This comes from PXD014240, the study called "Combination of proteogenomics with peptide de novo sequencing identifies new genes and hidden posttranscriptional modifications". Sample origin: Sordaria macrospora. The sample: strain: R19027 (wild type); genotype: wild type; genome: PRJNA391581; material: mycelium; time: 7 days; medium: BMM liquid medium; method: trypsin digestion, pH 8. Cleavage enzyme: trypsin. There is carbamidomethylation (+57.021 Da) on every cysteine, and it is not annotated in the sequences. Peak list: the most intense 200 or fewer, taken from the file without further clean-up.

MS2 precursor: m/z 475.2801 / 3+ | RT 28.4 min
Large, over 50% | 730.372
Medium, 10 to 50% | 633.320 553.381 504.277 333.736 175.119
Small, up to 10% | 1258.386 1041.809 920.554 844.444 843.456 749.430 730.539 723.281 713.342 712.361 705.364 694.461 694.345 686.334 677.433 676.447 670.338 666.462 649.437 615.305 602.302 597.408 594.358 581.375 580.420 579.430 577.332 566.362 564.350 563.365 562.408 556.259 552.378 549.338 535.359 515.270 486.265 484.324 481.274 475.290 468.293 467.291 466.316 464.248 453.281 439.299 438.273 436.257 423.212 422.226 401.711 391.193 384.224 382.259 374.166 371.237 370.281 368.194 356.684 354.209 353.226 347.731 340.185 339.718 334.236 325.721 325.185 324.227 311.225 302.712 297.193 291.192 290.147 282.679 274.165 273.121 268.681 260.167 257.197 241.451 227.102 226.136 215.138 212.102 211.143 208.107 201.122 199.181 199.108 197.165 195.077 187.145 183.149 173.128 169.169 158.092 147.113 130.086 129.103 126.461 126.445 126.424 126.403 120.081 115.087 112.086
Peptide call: KKNPLLPEITDR
Est. probability: 0.99
Theoretical neutral mass: 1422.8195 Da | Cleavages seen: 9 of 11 | Taxon: Sordaria macrospora | Order not shown by the fragments: P4-L5
Interpreted peaks: 175.12 is y1, 290.15 is y2, 391.19 is y3, 504.28 is y4, 633.32 is y5, 730.37 is y6, 843.46 is y7, 257.20 is b2, 129.10 is b2^2+, 371.24 is b3, 581.38 is b5, 291.19 is b5^2+, 694.46 is b6, 347.73 is b6^2+, 920.55 is b8, 158.09 is y1-17, 273.12 is y2-17, 374.17 is y3-17, 486.27 is y4-18, 615.31 is y5-18, 712.36 is y6-18, 713.34 is y6-17, 356.68 is y6-18^2+, 353.23 is b3-18, 354.21 is b3-17, 226.14 is b4-17^2+, 563.37 is b5-18, 564.35 is b5-17, 282.68 is b5-17^2+, 676.45 is b6-18, 677.43 is b6-17, 553.38 is a5, 666.46 is a6, 183.15 is internal PL-28, 187.15 is internal IT-28, 199.11 is internal PE-28, 211.14 is internal PL, 212.10 is internal NP, 215.14 is internal IT, 227.10 is internal PE, 324.23 is internal PLL, 325.19 is internal NPL, 340.19 is internal LPE, 438.27 is internal NPLL, 453.28 is internal KNPL, 556.26 is internal PEITD, 112.09 is imm(R-17)